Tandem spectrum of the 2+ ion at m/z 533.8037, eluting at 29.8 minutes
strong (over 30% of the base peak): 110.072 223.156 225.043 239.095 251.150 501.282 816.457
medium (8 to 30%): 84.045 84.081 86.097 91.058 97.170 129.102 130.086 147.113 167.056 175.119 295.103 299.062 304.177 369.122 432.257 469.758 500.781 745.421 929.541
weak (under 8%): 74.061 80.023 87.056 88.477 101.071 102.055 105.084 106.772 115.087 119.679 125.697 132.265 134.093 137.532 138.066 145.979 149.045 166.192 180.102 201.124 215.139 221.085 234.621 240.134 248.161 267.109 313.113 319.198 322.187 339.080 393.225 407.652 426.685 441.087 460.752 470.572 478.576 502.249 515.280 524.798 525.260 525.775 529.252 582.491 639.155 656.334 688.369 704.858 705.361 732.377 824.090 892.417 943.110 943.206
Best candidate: HLAALEERK - 99%
PTMs: none
Matched intensity: 37%
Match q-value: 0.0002
Precursor neutral mass: 1065.593 Da
Order not fixed by the main ion series: L5-E6, E7-R8
Ion assignments:
84.045 → Imm-E-H2O
84.081 → Imm-K-NH3
86.097 → Imm-L/I
102.055 → Imm-E
110.072 → Imm-H
129.102 → y1-H2O
130.086 → y1-NH3
147.113 → y1
223.156 → a2
251.150 → b2
304.177 → b3-H2O
322.187 → b3
393.225 → b4
432.257 → y3
460.752 → b8++
524.798 → precursor-H2O++
745.421 → y6
816.457 → y7
929.541 → y8

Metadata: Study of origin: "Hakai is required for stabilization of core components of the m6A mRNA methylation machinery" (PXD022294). Organism: Drosophila melanogaster. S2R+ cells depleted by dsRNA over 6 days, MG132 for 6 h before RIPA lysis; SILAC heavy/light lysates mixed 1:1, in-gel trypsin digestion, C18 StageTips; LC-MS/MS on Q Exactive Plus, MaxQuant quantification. The sample: strain: S2R+; material: cells; genotype: control knockdown (lacZ dsRNA). The protease here was trypsin. Tandem mass spectra were obtained on Q Exactive Plus by means of HCD fragmentation.